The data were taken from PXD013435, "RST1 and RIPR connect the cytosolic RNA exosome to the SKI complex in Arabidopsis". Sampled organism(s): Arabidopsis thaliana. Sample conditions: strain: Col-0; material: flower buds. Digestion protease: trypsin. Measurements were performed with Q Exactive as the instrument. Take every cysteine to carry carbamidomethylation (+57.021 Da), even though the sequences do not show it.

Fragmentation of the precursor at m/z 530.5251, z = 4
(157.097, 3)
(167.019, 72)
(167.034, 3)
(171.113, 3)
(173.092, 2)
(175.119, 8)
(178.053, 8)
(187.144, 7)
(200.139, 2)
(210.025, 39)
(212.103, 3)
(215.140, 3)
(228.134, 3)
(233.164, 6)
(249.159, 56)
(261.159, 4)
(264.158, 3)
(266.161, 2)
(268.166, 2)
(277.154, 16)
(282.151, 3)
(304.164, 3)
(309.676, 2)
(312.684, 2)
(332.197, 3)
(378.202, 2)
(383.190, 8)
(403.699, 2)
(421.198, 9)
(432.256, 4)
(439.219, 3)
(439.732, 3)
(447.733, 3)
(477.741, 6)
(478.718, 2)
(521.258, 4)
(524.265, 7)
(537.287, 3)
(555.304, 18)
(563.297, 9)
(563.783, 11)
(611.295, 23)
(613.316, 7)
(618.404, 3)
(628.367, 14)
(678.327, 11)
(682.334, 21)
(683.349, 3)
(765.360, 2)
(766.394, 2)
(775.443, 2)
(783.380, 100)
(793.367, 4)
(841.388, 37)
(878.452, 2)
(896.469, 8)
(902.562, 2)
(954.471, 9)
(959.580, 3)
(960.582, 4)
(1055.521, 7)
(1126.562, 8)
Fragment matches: 175.12 is y1 | 304.16 is y2 | 432.26 is y3 | 563.30 is y4 | 282.15 is y4^2 | 678.33 is y5 | 841.39 is y6 | 421.20 is y6^2 | 954.47 is y7 | 477.74 is y7^2 | 1055.52 is y8 | 1126.56 is y9 | 563.78 is y9^2 | 613.32 is y10^2 | 266.16 is b2 | 555.30 is b5 | 766.39 is b7 | 447.73 is b8^2 | 439.22 is b8-NH3^2 | 378.20 is internal TIY
Sequence: HKFAAPNQVATIYDMKER [0.99]
Chemical formula: C94H147N27O27S
Explained intensity: 26%
Cleavages seen: 13 of 17
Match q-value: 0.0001
Precursor neutral mass: 2118.071 Da
Residues the ladder does not order: H1-K2, F3-A5, P6-N7